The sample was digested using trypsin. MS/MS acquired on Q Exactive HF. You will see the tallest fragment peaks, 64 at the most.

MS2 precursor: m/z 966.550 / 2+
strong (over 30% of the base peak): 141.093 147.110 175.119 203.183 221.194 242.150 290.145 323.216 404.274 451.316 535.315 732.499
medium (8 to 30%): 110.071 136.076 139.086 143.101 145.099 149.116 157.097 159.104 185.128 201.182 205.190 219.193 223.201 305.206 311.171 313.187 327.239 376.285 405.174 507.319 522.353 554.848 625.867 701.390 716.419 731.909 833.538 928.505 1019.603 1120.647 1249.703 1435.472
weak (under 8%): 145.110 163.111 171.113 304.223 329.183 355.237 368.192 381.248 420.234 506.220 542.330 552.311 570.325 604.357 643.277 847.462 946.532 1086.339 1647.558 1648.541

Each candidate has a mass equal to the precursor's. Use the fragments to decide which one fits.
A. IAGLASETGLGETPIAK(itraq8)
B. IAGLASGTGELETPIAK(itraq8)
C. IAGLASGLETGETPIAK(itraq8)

Answer: C (IAGLASGLETGETPIAK(itraq8)).

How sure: high
Fragment assignments: y1 451.316, y2 522.353, y4 732.499, y5 833.538, y7 1019.603, y8 1120.647, y9 1249.703, b2 185.128, b3 242.150, b4 355.237, b7 570.325, y11-18(2+) 701.390, b7-18 552.311, a4 327.239, a7 542.330